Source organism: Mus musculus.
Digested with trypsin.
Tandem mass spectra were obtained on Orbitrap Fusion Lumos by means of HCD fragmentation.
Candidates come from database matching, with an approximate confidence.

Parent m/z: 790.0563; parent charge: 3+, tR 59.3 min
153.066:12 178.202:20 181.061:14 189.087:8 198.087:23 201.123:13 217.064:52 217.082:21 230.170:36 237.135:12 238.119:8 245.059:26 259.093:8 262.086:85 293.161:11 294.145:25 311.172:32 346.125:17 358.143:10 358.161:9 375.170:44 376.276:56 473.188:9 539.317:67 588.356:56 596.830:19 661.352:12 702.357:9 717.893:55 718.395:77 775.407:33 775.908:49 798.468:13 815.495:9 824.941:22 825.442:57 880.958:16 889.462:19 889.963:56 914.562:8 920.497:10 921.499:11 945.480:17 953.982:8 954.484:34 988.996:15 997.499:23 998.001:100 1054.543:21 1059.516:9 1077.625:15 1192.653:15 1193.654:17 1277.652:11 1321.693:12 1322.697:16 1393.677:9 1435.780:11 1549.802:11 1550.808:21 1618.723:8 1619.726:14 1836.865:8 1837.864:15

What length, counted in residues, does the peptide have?
A total of 18 residues.

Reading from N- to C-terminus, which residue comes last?
Lysine, i.e. K.

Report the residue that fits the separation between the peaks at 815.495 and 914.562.
The residue matching the gap of 99.067 is valine (V), residue mass 99.068.

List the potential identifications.
1. M(ox)NLSEEVDLEDYVARPDK(tmt): near certain

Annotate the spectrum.
189.087 [int(SE-CO)] | 198.087 [b2-CH4SO+] | 201.123 [int(LS)] | 217.082 [int(SE)] | 230.170 [whole tag] | 245.059 [b2-NH3+] | 259.093 [int(EE)] | 262.086 [b2+] | 311.172 [b3-CH4SO+] | 346.125 [int(SEE)] | 358.143 [b3-NH3+] | 358.161 [int(EEV)] | 375.170 [b3+] | 376.276 [y1+] | 473.188 [int(EEVD)] | 539.317 [y7++] | 588.356 [y3+] | 596.830 [y8++] | 661.352 [y9++] | 717.893 [y10++] | 718.395 [y10++ M+1] | 775.407 [y11++] | 775.908 [y11++ M+1] | 798.468 [y5-NH3+] | 815.495 [y5+] | 824.941 [y12++] | 889.462 [y13++] | 914.562 [y6+] | 953.982 [y14++] | 988.996 [y15-NH3++] | 997.499 [y15++] | 1077.625 [y7+] | 1192.653 [y8+] | 1193.654 [y8+ M+1] | 1321.693 [y9+] | 1322.697 [y9+ M+1] | 1549.802 [y11+] | 1550.808 [y11+ M+1]

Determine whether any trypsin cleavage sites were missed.
It has none.